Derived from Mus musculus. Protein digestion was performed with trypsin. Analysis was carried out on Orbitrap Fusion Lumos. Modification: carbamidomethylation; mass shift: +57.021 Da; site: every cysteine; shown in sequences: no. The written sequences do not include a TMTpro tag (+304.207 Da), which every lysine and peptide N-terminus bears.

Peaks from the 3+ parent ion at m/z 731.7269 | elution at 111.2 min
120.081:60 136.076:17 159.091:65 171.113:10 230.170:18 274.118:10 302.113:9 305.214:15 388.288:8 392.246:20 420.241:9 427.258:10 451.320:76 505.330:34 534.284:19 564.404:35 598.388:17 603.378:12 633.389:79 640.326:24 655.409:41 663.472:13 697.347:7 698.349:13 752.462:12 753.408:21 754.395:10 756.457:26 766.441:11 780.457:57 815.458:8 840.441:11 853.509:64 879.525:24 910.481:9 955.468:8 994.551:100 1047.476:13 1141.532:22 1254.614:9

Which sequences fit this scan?
SIQFVDWCPTGFK (very strong, 99%)

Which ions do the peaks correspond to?
y1 (451.320), y2 (598.388), y3 (655.409), y4 (756.457), y5 (853.509), y5++ (427.258), b1 (392.246), b2 (505.330), b3 (633.389), b4 (780.457), b5 (879.525), b6 (994.551), y9-H2O++ (698.349), a4 (752.462), DW-CO internal (274.118), DW internal (302.113), Imm-F (120.081), Imm-W (159.091), cleaved tag (305.214)

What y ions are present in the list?
y1, y2, y3, y4 and y5.

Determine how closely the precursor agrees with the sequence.
The calculated value is m/z 731.7268, and the resulting error is +0.1 ppm.

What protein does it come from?
Tubulin alpha-1B chain (Tuba1b, P05213), residues 340 to 352 (shared; other genes: 1).